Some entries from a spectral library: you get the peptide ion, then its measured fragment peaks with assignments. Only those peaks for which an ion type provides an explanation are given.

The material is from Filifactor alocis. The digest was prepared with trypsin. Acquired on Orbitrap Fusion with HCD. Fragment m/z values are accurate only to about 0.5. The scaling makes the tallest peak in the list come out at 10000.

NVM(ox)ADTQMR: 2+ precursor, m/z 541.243
175.15 , 545 = y1
186.07 , 10000 = a2
214.07 , 2820 = b2
306.09 , 640 = y2
404.19 , 986 = a4
425.73 , 1534 = y7-H2O++
434.20 , 1006 = y3
535.33 , 1200 = y4
650.26 , 1055 = y5
651.33 , 480 = y5 isotope
721.30 , 1930 = y6
722.31 , 561 = y6 isotope
868.26 , 7026 = y7
869.28 , 3113 = y7 isotope
Match confidence: 90%
Other candidates: NVMADTQM(ox)R - 10%

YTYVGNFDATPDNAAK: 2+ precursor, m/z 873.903
147.03 , 587 = y1
218.17 , 483 = y2
237.04 , 1143 = a2
247.12 , 1528 = b2-H2O
265.11 , 1685 = b2
289.26 , 778 = y3
403.19 , 2634 = y4
410.19 , 5366 = b3-H2O
411.20 , 771 = b3-H2O isotope
428.19 , 1599 = b3
499.33 , 558 = a4
518.34 , 1049 = y5
527.23 , 307 = b4
597.20 , 742 = y6-H2O
598.27 , 852 = y6-NH3
615.25 , 10000 = y6
616.26 , 1937 = y6 isotope
680.30 , 461 = b6-H2O
681.31 , 704 = b6-NH3
682.16 , 382 = b6-NH3 isotope
716.28 , 1365 = y7
717.24 , 520 = y7 isotope
787.32 , 1908 = y8
788.34 , 361 = y8 isotope
828.34 , 352 = b7-NH3
885.38 , 299 = y9-NH3
902.31 , 3538 = y9
903.32 , 1171 = y9 isotope
1049.40 , 1978 = y10
1050.37 , 751 = y10 isotope
1114.44 , 406 = b10-H2O
1163.49 , 1252 = y11
1164.38 , 592 = y11 isotope
1202.47 , 860 = y12-H2O
1220.43 , 5776 = y12
1221.41 , 3364 = y12 isotope
1319.55 , 1869 = y13
1320.49 , 1087 = y13 isotope
1482.67 , 510 = y14
Match confidence: 99%

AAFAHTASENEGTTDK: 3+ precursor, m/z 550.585
143.04 , 4439 = b2
147.11 , 2718 = y1
244.05 , 1541 = y2-H2O
262.19 , 7694 = y2 or a3
363.10 , 3632 = y3
464.28 , 2040 = y4
491.82 , 1578 = b10-H2O++
498.17 , 1479 = b5
500.92 , 1955 = b10++
521.27 , 10000 = y5
522.30 , 2228 = y5 isotope
633.20 , 2144 = y6-NH3
645.30 , 4302 = y12++
650.18 , 1871 = y6
671.92 , 4683 = y13-H2O++
754.49 , 4910 = y14++
764.15 , 3283 = y7
790.14 , 1566 = y15++
Match confidence: 99%

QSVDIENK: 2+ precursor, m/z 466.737
147.06 , 1879 = y1
188.03 , 627 = a2
216.07 , 1230 = b2
244.10 , 1957 = y2-NH3
252.06 , 1892 = y4++
261.06 , 6270 = y2
297.17 , 1001 = b3-H2O
359.27 , 630 = y6++
372.17 , 3440 = y3-H2O
390.22 , 2778 = y3
402.51 , 3142 = y7++
412.13 , 3982 = b4-H2O
430.20 , 693 = b4
457.79 , 10000 = prec-H2O++
503.28 , 4829 = y4
525.21 , 2189 = b5-H2O
618.17 , 6201 = y5
619.16 , 1604 = y5 isotope
654.22 , 1772 = b6-H2O
655.40 , 617 = b6-H2O isotope
717.31 , 1879 = y6
768.33 , 682 = b7-H2O
769.23 , 1493 = b7-NH3
804.39 , 901 = y7
Match confidence: 99%

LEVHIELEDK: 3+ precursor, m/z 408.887
147.10 , 5439 = y1
215.09 , 6922 = a2
242.99 , 3901 = b2
262.07 , 9371 = y2
391.05 , 6460 = y3
442.44 , 10000 = y7++
504.13 , 2585 = y4
633.16 , 4802 = y5
746.34 , 6898 = y6
747.39 , 3094 = y6 isotope
Match confidence: 99%